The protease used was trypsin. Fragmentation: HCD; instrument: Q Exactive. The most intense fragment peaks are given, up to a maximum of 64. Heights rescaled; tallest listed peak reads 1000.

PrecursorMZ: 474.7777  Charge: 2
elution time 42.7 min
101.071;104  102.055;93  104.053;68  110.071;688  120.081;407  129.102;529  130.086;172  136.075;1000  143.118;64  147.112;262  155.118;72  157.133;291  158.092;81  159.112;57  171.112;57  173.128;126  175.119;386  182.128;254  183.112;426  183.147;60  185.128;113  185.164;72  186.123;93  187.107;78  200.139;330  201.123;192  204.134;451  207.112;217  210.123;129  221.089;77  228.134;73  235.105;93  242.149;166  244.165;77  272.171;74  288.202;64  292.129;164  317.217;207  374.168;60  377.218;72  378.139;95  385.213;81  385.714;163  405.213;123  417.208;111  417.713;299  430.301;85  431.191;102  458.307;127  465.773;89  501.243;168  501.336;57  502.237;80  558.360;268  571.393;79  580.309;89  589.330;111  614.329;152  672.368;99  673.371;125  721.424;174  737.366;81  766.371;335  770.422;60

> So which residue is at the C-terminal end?
It is lysine (K).

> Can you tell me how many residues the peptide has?
Peptide length = 9 residues.

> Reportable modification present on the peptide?
No modification to report.

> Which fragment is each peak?
* 136.075 = Imm-Y
* 129.102 = y1-H2O
* 204.134 = y2
* 200.139 = a2
* 558.360 = y6
* 147.112 = y1
* 317.217 = y3
* 721.424 = y7
* 130.086 = y1-NH3
* 501.243 = b5-H2O
* 242.149 = internal-GAL
* 292.129 = internal-YGA
* 614.329 = b6-H2O
* 210.123 = b2-H2O
* 405.213 = internal-YGAL
* 101.071 = a1
* 431.191 = b4-NH3
* 186.123 = y2-H2O
* 465.773 = prec-H2O²⁺
* 430.301 = y4
* 187.107 = y2-NH3
* 228.134 = b2
* 374.168 = b3-NH3
* 501.336 = y5

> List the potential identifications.
1) QVYGALIGK - very strong, 99%

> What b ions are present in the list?
b2.

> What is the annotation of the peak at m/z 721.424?
The m/z 721.424 peak is y7, meaning the last 7 residues (YGALIGK), charge 1+.

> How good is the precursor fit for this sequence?
With a calculated m/z of 474.7793, the error comes to -3.3 ppm.